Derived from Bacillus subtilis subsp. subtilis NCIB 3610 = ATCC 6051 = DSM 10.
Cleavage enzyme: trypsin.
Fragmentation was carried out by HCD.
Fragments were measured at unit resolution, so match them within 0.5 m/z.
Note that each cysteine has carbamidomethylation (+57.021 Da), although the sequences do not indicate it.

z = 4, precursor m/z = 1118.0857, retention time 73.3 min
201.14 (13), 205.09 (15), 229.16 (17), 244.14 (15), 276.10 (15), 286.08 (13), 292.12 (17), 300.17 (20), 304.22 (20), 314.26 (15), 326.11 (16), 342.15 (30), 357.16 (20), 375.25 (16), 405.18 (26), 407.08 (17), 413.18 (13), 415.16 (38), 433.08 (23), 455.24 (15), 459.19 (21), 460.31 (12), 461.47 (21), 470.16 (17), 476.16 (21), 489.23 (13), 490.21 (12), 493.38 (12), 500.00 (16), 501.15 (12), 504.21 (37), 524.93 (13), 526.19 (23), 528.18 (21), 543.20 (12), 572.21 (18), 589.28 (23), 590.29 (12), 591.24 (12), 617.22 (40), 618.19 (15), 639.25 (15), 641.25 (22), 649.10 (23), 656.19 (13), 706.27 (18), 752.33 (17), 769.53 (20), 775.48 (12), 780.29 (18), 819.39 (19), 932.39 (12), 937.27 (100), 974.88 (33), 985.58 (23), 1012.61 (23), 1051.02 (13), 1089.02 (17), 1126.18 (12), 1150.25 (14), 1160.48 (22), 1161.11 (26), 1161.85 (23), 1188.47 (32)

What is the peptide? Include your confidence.
FGVEALYQDALDILLPVEYPKAVEEAGIEPVDRPEIDVEK
Confidence: 0.99

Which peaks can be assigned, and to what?
937.27,y25(3+)
617.22,b6
415.16,b4-H2O or y7(2+)
504.21,b5
974.88,y26(3+)
1188.47,b21(2+)
433.08,b4
985.58,y8
1012.61,y18(2+) or y27(3+)
1160.48,y21(2+)
357.16,y3-H2O
304.22,b3
780.29,b7
375.25,y3
276.10,y2
205.09,b2
618.19,b6 13C
286.08,b3-H2O
1126.18,y30(3+)
493.38,y8(2+)

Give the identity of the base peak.
What appears at m/z 937.27 is y25(3+), namely the last 25 residues (PVEYPKAVEEAGIEPVDRPEIDVEK), charge 3+.

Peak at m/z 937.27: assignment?
The ion observed at m/z 937.27 is y25(3+). It represents the last 25 residues (PVEYPKAVEEAGIEPVDRPEIDVEK), charge 3+.

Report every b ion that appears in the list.
b2, b3, b4, b5, b6, b7 and b21.